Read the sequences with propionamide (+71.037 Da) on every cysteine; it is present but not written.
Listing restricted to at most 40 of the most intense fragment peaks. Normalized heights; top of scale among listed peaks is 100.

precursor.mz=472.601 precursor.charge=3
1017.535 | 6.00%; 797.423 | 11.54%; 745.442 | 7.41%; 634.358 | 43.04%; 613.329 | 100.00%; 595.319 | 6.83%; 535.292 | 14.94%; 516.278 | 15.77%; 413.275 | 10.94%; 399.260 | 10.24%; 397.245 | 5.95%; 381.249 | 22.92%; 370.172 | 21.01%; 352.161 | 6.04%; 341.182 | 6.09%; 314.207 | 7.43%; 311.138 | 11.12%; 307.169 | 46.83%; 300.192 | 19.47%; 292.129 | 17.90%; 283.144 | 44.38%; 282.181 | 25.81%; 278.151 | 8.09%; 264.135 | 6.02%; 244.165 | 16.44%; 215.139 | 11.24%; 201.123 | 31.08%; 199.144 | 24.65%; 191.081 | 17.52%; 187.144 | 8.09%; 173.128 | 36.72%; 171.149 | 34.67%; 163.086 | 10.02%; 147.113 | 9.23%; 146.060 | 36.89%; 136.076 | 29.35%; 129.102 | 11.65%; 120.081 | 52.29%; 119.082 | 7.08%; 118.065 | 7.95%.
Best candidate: VVTVLTW(+3.99)PGTNPK - probable, 85%
PTMs: oxidation to kynurenine on W7 | Formula: C65H106N16O19 | Calculated monoisotopic mass: 1414.7820 Da | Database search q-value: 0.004 | From protein: N-acyl-aliphatic-L-amino acid amidohydrolase (ACY1, F6REA4) | Residues: 59-71 | Protein's organism: Bos taurus
Ion assignments: [(613.329, "y6"), (307.169, "y6++"), (173.128, "int(VT-CO)"), (171.149, "a2"), (201.123, "int(VT)"), (282.181, "b3-H2O"), (199.144, "b2"), (381.249, "b4-H2O"), (370.172, "int(PGTN)"), (300.192, "b3"), (292.129, "int(TW(+3.99))"), (244.165, "y2"), (516.278, "y5"), (129.102, "y1-H2O"), (215.139, "int(LT)"), (413.275, "int(VTVL)"), (399.260, "b4"), (147.113, "y1"), (187.144, "int(LT-CO)"), (314.207, "int(TVL)"), (595.319, "y6-H2O"), (341.182, "y3-NH3"), (264.135, "int(TW(+3.99)-CO)"), (1017.535, "y9")]

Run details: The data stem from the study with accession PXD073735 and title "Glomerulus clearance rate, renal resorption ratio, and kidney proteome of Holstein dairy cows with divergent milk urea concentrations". The sample comes from Bos taurus. The sample: strain: German Holstein; material: kidney cortex and medulla; medium: total mixed ration, 15% crude protein. Enzymatic digestion was performed using trypsin. Note that the instrument was Q Exactive HF.